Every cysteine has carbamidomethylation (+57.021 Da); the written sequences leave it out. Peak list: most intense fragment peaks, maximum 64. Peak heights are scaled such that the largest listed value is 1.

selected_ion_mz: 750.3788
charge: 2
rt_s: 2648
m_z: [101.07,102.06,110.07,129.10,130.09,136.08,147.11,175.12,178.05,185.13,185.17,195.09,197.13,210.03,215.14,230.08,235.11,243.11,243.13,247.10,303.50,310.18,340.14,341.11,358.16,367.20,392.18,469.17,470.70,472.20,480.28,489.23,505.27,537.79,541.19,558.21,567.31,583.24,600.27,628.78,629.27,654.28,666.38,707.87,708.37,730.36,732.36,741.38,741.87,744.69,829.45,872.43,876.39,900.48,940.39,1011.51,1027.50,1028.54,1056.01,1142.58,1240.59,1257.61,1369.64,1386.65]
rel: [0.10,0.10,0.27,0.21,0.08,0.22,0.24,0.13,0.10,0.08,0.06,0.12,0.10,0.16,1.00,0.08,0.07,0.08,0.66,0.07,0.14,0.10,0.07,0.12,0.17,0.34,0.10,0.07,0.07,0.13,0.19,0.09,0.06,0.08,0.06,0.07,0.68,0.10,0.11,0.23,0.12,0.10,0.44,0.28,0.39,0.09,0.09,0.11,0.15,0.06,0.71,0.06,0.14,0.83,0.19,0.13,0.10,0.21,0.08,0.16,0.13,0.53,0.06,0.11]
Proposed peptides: {"IEDNQAYVSLGYK": 0.99}
Formula: C67H102N16O23
Theoretical neutral mass: 1498.7304 Da
Matched intensity: 66%
Cleavages seen: 12 of 12
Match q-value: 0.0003
Protein match: 30S ribosomal protein S1 (rpsA, A0ABT6THN4)
Protein positions: 49-61
Marked peaks:
imm(Q) 101.07
imm(E) 102.06
y1-H2O 129.10
y1-NH3 130.09
imm(Y) 136.08
y1 147.11
a2 215.14
internal DN 230.08
internal AY 235.11
internal NQ 243.11
b2 243.13
y2 310.18
b3 358.16
y3 367.20
b4 472.20
y4 480.28
y5 567.31
b5-NH3 583.24
b5 600.27
b6-NH3 654.28
y6 666.38
y7 829.45
y8 900.48
y9-NH3 1011.51
y9 1028.54
y10 1142.58
y11-NH3 1240.59
y11 1257.61
y12-NH3 1369.64
y12 1386.65

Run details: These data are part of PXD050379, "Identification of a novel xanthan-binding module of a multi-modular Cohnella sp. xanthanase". The specimen is from Cohnella sp. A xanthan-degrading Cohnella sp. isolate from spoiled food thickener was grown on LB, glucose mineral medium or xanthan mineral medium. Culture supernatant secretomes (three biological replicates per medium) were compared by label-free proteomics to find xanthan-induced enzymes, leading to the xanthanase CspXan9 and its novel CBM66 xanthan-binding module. Sample conditions: strain: 56 VKM B-36720; genome: JAZDQE000000000; material: culture supernatant (secretome); extract: in-gel tryptic digest. Protease: trypsin. MS/MS on Q Exactive HF, fragmentation by HCD.